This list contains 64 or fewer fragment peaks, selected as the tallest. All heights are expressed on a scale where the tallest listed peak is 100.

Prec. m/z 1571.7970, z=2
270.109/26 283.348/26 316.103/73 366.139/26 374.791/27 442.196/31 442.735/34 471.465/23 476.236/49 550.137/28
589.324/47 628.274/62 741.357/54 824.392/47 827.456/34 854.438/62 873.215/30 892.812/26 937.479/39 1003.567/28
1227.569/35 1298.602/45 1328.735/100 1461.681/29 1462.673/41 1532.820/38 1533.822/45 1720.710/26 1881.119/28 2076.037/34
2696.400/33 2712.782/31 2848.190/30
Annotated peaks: {"270.11": "internal PGD", "442.20": "internal PGDTA", "476.24": "y4", "589.32": "y5", "628.27": "internal PGDTAW", "824.39": "b8-H2O", "937.48": "b9-H2O", "1003.57": "y9", "1328.74": "y12", "1532.82": "y14", "1533.82": "y14 M+1"}
Peptide matches:
  TIPGDTAWLLYDTYGFPLDLTSLIAEEK	weak

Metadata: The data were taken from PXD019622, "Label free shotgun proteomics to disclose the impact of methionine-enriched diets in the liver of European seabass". The biological material was derived from Dicentrarchus labrax. Experimental condition: material: liver; time: 85 days of feeding. The protease used was trypsin. MS/MS acquired on Q Exactive.